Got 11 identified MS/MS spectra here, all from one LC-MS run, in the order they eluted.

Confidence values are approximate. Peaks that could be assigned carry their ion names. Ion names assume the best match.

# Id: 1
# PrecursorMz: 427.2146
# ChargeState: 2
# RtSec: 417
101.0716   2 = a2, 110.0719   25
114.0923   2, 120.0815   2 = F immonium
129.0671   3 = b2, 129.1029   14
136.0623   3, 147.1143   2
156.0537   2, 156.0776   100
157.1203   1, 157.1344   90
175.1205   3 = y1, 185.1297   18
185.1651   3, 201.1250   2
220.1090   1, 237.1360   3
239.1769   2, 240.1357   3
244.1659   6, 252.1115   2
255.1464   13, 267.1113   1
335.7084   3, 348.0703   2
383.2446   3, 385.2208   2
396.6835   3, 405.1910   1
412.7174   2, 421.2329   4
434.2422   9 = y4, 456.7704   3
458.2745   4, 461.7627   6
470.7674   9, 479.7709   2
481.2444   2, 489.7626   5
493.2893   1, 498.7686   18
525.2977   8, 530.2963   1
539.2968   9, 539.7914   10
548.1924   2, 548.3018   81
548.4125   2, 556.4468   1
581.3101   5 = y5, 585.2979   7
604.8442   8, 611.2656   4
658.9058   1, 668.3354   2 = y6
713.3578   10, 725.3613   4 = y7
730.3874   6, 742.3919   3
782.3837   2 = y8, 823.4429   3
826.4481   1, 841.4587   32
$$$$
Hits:
1. AGGSFSATR [high]
Modified residues: none
Theoretical neutral mass: 852.4090 Da
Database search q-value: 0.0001
From protein: Glycoside hydrolase/deacetylase, beta/alpha-barrel (DEACI_0287, A0A8S0WVK5)
Precursor neutral mass: 852.415 Da

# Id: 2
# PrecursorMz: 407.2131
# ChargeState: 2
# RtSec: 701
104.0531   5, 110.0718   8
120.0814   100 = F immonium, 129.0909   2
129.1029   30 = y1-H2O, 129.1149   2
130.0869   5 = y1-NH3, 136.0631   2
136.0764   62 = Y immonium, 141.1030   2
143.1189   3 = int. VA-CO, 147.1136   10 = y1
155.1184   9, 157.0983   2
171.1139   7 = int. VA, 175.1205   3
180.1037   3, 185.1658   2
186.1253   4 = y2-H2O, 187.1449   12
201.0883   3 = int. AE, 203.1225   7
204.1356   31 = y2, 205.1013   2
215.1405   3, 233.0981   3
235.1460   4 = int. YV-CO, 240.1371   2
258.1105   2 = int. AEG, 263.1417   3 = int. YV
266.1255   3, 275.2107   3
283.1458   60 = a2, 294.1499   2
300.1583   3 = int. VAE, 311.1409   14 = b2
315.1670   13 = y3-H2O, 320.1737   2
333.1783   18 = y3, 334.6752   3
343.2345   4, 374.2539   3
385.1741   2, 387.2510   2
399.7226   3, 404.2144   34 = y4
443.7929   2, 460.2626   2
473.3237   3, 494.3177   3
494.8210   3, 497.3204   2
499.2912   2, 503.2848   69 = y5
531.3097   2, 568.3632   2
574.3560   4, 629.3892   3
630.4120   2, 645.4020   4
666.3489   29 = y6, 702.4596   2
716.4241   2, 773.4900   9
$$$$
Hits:
1. FYVAEGK [very high]
Modified residues: none
Theoretical neutral mass: 812.4069 Da
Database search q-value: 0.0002
From protein: Tetratricopeptide repeat (DEACI_0240, A0A8S0WKU4)
Precursor neutral mass: 812.412 Da

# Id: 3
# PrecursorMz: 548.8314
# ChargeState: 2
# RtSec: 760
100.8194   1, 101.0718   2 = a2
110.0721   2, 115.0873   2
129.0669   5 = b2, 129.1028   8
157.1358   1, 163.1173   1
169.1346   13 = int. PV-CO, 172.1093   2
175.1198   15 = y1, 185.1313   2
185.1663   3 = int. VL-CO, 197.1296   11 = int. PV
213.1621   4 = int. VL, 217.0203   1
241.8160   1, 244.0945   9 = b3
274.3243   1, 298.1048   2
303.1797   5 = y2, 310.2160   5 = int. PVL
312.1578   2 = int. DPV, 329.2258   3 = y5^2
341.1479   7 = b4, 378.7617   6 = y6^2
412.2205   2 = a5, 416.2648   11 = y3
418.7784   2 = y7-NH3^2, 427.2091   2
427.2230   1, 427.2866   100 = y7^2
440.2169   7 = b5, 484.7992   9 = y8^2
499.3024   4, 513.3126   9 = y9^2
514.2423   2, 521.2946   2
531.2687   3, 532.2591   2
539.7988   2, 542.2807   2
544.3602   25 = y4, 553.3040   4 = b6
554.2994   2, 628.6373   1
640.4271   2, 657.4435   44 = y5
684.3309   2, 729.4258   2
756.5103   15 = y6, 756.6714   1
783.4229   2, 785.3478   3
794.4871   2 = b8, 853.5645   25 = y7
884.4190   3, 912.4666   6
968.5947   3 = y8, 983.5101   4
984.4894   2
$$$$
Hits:
1. AGDPVLKIQR [very high]
Modified residues: none
Theoretical neutral mass: 1095.6400 Da
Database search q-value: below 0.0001
From protein: Glucose-specific phosphotransferase enzyme IIA component (DEACI_2007, A0A8S0WZY5)
Precursor neutral mass: 1095.648 Da

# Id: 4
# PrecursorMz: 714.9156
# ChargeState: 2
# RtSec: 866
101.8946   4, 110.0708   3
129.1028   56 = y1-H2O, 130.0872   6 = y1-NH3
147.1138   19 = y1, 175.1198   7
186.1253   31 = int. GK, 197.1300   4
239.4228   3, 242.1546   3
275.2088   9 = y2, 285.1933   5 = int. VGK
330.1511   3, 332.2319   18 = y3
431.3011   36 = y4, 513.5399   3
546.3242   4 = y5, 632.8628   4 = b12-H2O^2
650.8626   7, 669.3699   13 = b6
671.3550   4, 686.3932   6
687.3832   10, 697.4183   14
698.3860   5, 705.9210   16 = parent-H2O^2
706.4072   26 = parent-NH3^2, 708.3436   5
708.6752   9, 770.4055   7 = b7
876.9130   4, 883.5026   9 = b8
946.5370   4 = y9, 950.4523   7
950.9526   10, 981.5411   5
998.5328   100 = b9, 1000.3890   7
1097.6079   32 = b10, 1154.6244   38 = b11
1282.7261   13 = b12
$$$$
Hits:
1. RVNLGETLDVGKK [very high]
Modified residues: none
Theoretical neutral mass: 1427.8096 Da
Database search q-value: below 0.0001
From protein: Dihydroprymidine dehydrogenase domain II, 4Fe-4S cluster (DEACI_4127, A0A8S0WRH5)
Precursor neutral mass: 1427.817 Da

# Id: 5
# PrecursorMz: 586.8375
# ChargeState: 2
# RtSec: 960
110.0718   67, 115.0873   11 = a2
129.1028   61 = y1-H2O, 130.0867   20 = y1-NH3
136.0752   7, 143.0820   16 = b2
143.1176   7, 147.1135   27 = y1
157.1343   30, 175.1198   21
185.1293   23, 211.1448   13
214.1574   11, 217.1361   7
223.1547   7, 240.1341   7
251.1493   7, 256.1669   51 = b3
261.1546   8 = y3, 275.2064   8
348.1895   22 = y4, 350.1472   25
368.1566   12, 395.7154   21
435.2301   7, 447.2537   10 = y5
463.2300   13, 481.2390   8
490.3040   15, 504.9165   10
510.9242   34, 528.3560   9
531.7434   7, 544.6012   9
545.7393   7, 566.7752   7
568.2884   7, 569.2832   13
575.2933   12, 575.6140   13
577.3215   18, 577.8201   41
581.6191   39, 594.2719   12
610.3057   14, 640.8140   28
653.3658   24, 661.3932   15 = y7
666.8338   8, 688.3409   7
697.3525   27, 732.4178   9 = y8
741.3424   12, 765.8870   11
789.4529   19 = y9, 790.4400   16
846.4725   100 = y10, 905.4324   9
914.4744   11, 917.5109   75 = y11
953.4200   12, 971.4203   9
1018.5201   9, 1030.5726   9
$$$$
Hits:
1. AALAGGATLVSGGK [very high]
Modified residues: none
Theoretical neutral mass: 1171.6561 Da
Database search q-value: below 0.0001
From protein: 3-sulfolactaldehyde dehydrogenase (DEACI_1737, A0A8S0W4R4)
Precursor neutral mass: 1171.660 Da
Looks chimeric with: ETHLMMLDHYSQKK [z=3] - 275.2064: y2; 368.1566: b3; 481.2390: b4; 490.3040: y4; 653.3658: y5

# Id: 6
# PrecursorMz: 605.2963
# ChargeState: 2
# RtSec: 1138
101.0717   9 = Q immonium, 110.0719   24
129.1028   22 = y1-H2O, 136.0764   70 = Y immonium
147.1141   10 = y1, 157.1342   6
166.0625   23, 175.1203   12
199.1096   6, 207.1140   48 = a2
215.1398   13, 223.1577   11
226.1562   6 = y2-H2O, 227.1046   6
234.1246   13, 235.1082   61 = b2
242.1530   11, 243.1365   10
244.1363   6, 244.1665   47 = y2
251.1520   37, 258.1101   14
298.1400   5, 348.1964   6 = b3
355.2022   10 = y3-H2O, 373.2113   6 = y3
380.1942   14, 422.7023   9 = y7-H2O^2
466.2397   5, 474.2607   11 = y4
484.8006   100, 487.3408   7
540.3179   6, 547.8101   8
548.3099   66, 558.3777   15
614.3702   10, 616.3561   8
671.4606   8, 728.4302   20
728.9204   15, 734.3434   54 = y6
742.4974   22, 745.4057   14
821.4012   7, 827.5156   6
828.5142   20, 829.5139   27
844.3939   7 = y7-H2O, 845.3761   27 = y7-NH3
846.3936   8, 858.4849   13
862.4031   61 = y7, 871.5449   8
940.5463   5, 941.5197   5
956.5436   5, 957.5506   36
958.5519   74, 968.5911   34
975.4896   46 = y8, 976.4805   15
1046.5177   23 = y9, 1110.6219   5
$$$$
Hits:
1. YAIQEMTEPK [very high]
Modified residues: none
Theoretical neutral mass: 1208.5747 Da
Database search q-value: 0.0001
From protein: 3-sulfolactaldehyde dehydrogenase (DEACI_1737, A0A8S0W4R4)
Precursor neutral mass: 1208.578 Da
Looks chimeric with: LEPEALALAKR [z=2] - 175.1203: y1; 243.1365: b2; 487.3408: y4; 558.3777: y5; 671.4606: y6; 742.4974: y7; 871.5449: y8; 968.5911: y9

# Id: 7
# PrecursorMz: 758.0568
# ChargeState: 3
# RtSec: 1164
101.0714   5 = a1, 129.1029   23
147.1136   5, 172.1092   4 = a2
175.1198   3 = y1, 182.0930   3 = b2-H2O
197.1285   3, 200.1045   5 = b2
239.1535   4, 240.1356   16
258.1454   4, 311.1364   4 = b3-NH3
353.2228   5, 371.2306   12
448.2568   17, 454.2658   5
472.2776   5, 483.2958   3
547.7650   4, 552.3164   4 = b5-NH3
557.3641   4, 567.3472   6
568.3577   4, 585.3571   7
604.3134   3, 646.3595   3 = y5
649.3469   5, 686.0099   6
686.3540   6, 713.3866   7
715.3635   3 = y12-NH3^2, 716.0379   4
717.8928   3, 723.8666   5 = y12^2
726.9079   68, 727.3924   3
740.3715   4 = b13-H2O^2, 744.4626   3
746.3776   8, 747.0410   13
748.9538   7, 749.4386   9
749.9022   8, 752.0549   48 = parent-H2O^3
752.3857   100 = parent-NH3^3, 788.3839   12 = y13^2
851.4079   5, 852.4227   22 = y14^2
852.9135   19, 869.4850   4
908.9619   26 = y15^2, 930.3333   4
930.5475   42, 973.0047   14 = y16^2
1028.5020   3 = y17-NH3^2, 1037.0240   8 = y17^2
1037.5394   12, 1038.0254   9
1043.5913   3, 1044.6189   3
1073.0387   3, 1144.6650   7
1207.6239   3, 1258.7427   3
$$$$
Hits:
1. QAQKLQENMARAQEELQTR [high]
Modified residues: none
Theoretical neutral mass: 2271.1390 Da
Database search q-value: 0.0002
From protein: Nucleoid-associated protein DEACI_0491 (DEACI_0491, A0A8S0XUY3)
Precursor neutral mass: 2271.149 Da
Looks chimeric with: EKITIPASKVPGFK [z=2] - 147.1136: y1; 258.1454: b2; 371.2306: b3; 448.2568: y4; 472.2776: b4; 930.5475: y9

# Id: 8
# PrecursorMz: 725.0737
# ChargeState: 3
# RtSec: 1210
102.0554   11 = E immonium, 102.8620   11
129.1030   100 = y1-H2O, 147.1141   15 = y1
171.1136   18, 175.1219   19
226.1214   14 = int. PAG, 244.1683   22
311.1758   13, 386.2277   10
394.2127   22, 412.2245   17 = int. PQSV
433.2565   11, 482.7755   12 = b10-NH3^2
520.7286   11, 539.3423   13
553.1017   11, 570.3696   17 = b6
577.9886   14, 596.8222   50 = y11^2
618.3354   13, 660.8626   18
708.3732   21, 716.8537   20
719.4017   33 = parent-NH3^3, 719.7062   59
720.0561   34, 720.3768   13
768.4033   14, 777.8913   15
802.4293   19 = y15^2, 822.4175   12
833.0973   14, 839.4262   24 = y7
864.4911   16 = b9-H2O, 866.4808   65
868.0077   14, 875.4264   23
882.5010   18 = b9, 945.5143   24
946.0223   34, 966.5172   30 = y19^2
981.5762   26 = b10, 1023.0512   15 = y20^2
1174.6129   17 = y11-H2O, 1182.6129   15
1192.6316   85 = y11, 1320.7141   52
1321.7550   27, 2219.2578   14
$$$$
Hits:
1. KIGIGTPQSVPAGKYAEESLK [high]
Modified residues: none
Theoretical neutral mass: 2172.1790 Da
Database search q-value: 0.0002
From protein: Molybdate-binding periplasmic protein (DEACI_0084, A0A8S0WDQ9)
Precursor neutral mass: 2172.199 Da

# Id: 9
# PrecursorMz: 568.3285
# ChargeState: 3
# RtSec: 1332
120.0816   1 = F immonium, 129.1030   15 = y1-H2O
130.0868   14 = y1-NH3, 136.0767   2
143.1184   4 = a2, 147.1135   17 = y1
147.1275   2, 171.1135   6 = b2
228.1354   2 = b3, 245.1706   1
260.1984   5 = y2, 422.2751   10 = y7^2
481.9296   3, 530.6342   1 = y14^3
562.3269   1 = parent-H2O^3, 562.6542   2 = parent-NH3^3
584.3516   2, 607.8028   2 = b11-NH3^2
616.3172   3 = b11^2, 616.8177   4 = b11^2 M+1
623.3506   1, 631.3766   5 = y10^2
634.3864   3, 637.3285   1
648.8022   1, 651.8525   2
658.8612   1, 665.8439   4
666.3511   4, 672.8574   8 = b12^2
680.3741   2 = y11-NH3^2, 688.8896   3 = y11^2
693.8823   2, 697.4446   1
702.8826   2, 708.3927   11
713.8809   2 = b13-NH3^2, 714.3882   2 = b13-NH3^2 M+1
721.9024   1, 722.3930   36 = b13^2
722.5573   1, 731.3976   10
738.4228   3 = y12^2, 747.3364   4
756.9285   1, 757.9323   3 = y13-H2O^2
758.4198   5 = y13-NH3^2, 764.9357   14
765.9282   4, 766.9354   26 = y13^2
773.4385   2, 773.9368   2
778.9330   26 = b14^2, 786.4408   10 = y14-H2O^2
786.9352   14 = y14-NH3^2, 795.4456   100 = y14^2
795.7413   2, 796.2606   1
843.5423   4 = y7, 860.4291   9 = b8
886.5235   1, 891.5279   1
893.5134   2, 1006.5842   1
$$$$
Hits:
1. LGGVDRFDTNRLVIK [very high]
Modified residues: none
Theoretical neutral mass: 1701.9526 Da
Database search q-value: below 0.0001
From protein: Cell wall binding repeat 2 (DEACI_2069, A0A8S0WA60)
Precursor neutral mass: 1701.964 Da

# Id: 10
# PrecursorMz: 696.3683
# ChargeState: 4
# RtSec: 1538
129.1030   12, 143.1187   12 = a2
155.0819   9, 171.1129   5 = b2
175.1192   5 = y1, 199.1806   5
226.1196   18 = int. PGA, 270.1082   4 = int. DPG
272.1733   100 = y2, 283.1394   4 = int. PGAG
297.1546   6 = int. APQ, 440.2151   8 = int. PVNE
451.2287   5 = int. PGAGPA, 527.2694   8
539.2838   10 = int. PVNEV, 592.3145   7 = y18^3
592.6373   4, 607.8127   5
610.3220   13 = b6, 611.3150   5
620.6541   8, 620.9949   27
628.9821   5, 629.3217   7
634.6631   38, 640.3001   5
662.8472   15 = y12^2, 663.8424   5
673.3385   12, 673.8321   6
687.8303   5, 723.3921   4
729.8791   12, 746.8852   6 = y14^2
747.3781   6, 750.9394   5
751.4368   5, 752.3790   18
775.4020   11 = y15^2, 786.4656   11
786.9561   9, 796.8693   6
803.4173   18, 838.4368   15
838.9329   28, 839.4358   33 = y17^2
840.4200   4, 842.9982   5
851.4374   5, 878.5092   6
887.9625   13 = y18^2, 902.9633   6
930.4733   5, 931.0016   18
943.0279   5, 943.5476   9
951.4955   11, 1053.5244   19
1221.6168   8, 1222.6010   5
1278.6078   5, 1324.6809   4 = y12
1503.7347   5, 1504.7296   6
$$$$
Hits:
1. AVPVNEVALDPGAGPAPQADLDAKVDPR [high]
Modified residues: none
Theoretical neutral mass: 2781.4297 Da
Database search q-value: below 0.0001
From protein: UPF0251 protein DEACI_1024 (DEACI_1024, A0A8S0WWQ1)
Precursor neutral mass: 2781.444 Da

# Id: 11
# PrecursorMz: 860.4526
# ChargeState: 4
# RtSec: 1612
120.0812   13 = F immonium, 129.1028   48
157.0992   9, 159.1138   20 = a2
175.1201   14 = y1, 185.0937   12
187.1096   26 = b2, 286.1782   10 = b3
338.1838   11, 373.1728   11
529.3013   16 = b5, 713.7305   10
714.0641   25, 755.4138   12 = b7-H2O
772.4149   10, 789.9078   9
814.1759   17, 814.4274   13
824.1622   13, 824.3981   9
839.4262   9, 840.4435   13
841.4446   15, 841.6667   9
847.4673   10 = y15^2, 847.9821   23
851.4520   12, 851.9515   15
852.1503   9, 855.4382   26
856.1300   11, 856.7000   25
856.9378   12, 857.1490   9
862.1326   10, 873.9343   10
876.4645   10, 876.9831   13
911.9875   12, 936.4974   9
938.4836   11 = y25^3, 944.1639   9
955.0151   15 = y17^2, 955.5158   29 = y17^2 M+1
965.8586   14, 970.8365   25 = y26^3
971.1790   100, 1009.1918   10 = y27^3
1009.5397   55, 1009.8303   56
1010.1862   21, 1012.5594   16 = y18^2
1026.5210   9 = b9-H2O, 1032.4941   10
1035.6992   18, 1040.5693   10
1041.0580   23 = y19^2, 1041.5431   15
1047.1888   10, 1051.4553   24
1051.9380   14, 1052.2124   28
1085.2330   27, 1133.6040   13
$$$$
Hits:
1. SVVKDPFDRVNTGDNTPAVIHYNIVAGDRIR [high]
Modified residues: none
Theoretical neutral mass: 3437.7804 Da
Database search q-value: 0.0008
From protein: Fumarate hydratase (DEACI_0125, A0A8S0W653)
Precursor neutral mass: 3437.781 Da

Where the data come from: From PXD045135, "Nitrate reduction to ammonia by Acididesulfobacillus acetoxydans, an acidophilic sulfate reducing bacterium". The sample analysed here came from Acididesulfobacillus acetoxydans. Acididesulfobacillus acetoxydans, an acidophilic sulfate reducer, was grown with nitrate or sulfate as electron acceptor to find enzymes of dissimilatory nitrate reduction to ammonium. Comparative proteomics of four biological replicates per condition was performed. Recorded for this sample: strain: DSM 29876; material: cells; medium: anoxic basal medium with glycerol and yeast extract; time: mid-exponential phase; treatment: sulfate as electron acceptor (20 mM sulfate). The sample was digested using trypsin. MS2 spectra: HCD, acquired on Orbitrap Exploris 480.